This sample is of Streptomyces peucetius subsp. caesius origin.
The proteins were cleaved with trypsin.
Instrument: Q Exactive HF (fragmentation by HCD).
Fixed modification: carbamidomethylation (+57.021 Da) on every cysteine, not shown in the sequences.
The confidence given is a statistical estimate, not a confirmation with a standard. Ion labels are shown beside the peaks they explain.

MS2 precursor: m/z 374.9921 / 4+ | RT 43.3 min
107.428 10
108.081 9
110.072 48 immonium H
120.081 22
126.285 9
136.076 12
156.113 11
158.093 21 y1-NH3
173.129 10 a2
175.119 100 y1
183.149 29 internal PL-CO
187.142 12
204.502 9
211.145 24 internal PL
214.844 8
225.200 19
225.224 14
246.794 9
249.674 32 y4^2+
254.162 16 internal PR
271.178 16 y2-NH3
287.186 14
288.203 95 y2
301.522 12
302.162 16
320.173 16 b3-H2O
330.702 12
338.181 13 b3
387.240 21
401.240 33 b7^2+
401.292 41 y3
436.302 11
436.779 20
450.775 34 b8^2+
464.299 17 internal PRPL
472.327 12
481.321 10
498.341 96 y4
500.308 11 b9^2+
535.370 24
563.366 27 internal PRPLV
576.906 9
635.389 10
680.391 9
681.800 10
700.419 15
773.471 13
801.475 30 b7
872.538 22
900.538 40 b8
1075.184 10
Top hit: LSHPRPLVVPILR
Estimated confidence: very strong, 99%
Formula: C70H121N21O15
Theoretical neutral mass: 1495.9351 Da
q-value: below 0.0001
From protein: Uracil phosphoribosyltransferase (upp, A0ABY6IB11)
Location: 66-78
Protein's organism: Streptomyces peucetius
Measured neutral mass: 1495.939 Da